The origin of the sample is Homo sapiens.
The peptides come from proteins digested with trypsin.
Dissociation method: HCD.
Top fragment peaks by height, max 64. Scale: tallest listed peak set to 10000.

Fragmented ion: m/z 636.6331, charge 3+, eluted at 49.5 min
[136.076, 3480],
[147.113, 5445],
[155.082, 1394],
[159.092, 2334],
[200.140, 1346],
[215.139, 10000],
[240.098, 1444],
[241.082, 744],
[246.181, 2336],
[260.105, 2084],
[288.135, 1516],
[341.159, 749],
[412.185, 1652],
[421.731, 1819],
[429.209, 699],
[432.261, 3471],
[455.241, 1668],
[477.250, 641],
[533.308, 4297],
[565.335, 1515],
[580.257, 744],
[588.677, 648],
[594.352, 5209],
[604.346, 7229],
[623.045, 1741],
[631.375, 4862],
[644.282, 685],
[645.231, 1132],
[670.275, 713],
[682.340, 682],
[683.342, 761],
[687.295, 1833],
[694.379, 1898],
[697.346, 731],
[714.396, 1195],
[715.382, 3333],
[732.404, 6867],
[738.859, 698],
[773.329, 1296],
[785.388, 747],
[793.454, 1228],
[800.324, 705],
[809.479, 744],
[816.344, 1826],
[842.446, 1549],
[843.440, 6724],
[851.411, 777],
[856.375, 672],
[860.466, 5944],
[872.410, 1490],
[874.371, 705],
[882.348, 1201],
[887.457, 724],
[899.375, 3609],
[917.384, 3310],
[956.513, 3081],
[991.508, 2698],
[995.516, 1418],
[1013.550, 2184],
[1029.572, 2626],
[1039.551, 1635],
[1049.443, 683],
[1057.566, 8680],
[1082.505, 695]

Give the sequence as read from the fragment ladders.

A neutral mass of 1906.877 Da follows from the precursor at m/z 636.6331 with charge 3+.

y series, C-terminal residue first, counted from water plus a proton (19.018):
y1 147.113: +128.095 = K
y2 246.181: +99.068 = V
y3 432.261: +186.080 = W
y4 533.308: +101.047 = T
y5 604.346: +71.038 = A
y6 732.404: +128.058 = Q
y7 860.466: +128.062 = Q
y8 991.508: +131.042 = M
From the final y ion to the full peptide (MH+): 916.38 = a stretch of undetermined residues

b ladder, starting at 1.007 for a proton, read from the N-terminus:
b(n) 429.209: +428.202 = a stretch of undetermined residues
b(n) 687.295: +258.086 = maybe E + E
b(n) 816.344: +129.049 = E
b(n) 917.384: +101.040 = T

Sequence with mass gaps: [428.202][258.086]ETMQQATWVK.

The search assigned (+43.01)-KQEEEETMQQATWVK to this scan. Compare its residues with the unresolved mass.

The gap of 428.202 is (+43.01)-KQE, calculated 428.202.
The gap of 258.086 is EE, calculated 258.085.
The whole peptide comes to 1906.873 Da, against 1906.877 measured.

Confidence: near certain
Peak labels: 604.35: y5 | 732.40: y6 | 843.44: y7-NH3 | 860.47: y7 | 147.11: y1 | 533.31: y4 | 899.38: b7-H2O | 432.26: y3 | 715.38: y6-NH3 | 917.38: b7 | 991.51: y8 | 246.18: y2 | 159.09: imm W | 260.11: int MQ | 687.30: b5 | 816.34: b6 | 421.73: y7-H2O++ | 412.19: b3-NH3 | 842.45: y7-H2O | 288.14: int TW | 714.40: y6-H2O | 670.28: b5-NH3 | 429.21: b3